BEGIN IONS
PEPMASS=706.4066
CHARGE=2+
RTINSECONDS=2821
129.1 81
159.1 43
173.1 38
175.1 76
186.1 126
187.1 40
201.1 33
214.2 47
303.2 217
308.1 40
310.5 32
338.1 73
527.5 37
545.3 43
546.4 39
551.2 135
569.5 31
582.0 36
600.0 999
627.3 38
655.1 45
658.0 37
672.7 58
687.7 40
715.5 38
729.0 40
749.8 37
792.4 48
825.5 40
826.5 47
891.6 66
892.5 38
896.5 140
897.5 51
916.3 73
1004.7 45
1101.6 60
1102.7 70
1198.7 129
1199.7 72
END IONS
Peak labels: 175.1 y1, 186.1 a2, 214.2 b2, 303.2 y2, 551.2 y9^2, 600.0 y10^2, 627.3 y5-H2O, 792.4 y6, 891.6 y7, 892.5 y7 iso1, 1004.7 y8, 1101.6 y9, 1198.7 y10, 1199.7 y10 iso1
Call: NVPPIVFVQDKR [99%]
Monoisotopic mass: 1410.7983 Da; Mass error: +0.2 ppm; Intensity explained: 62%; Protein match: Putative ribosome-binding factor A, mitochondrial (Rbfa, Q6P3B9); Position in protein: 177-188; Precursor neutral mass: 1410.799 Da; Order taken from the database: N1-V2, F7-D10

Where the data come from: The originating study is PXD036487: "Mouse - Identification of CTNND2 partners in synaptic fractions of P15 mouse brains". The biological material was derived from Mus musculus. Experimental condition: strain: Swiss; material: brain synaptic membrane fraction; time: postnatal day 15. The proteins had been digested by trypsin. The peptide ions were fragmented by HCD; the mass spectrometer was Orbitrap Fusion. Low-resolution MS/MS; allow 0.5 m/z on fragment masses.